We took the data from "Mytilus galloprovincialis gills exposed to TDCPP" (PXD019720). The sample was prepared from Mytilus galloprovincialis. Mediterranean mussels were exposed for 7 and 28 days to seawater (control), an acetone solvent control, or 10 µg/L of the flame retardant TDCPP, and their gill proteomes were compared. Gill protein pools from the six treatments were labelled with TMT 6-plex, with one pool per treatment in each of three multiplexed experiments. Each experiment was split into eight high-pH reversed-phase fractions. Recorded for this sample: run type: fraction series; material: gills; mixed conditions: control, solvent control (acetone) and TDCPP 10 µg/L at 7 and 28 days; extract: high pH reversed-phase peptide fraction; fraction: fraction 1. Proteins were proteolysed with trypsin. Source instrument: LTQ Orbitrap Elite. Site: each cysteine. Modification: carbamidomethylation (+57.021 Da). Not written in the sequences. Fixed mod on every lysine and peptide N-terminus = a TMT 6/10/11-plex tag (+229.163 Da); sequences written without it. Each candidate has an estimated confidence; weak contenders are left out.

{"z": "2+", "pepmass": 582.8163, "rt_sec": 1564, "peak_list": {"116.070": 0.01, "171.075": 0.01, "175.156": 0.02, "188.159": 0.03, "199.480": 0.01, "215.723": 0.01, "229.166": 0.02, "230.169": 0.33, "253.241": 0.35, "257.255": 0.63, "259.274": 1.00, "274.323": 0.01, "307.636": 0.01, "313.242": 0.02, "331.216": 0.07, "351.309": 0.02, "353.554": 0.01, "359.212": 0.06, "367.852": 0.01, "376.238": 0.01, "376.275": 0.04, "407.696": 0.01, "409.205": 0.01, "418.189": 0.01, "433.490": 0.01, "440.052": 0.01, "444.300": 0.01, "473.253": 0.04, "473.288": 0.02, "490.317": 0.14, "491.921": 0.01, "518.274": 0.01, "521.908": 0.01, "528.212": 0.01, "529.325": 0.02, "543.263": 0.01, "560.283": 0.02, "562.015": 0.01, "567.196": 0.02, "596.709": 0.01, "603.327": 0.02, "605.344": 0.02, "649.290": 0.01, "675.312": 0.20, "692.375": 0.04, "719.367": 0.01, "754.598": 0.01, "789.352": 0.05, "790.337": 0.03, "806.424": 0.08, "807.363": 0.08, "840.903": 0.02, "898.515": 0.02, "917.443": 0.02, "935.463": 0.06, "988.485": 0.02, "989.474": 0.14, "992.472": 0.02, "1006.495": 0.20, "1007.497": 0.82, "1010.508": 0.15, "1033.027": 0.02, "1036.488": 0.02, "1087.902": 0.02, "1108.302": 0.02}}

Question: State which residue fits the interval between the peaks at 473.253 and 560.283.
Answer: A residue mass of 87.032, that of serine (S), matches the observed gap of 87.030.

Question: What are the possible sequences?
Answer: EGGSDNK (confident)

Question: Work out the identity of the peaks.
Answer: 230.169 whole tag | 331.216 a(1) | 359.212 b(1) | 376.275 y(1) | 473.253 b(3) | 473.288 y(2)-NH3 | 490.317 y(2) | 560.283 b(4) | 605.344 y(3) | 675.312 b(5) | 692.375 y(4) | 789.352 b(6) | 806.424 y(6)